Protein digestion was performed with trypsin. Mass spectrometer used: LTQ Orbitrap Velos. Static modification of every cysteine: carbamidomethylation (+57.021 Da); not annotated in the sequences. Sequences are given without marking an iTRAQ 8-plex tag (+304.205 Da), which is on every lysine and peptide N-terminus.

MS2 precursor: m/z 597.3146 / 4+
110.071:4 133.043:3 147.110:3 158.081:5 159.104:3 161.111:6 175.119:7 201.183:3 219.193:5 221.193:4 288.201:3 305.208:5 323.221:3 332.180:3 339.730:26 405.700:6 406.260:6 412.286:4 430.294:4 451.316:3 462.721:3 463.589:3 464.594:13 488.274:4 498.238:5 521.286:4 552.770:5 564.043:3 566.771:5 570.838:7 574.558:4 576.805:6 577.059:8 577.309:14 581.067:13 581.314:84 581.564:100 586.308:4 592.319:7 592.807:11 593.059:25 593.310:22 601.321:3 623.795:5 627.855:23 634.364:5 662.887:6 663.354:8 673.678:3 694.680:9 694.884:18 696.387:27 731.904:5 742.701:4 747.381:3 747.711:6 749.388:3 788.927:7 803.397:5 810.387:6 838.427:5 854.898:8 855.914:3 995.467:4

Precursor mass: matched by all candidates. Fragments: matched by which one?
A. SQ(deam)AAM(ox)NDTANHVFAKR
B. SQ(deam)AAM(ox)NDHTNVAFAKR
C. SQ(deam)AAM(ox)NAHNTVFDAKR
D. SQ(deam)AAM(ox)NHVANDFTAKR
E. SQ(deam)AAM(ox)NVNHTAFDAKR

SQ(deam)AAM(ox)NAHNTVFDAKR, candidate C. Matching the b and y ions to the spectrum gives 10 for A, 10 for B, 17 for C, 10 for D and 10 for E.

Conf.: 98%
Assigned peaks: imm(H) 110.071, y(1) 175.119, y(3)^2 339.730, y(9)^3 464.594, y(10)^3 488.274, b(2) 521.286, b(8)^2 566.771, y(7)^2 570.838, p-CH4SO^4 581.314, p-CH4SO^4 iso1 581.564, b(3) 592.319, p-H2O^4 592.807, p-NH3^4 593.059, p-NH3^4 iso1 593.310, b(9)^2 623.795, y(8)^2 627.855, b(4) 663.354, y(9)^2 696.387, y(10)^2 731.904, y(11)^2 788.927, b(5) 810.387, b(13)^2 854.898, b(7) 995.467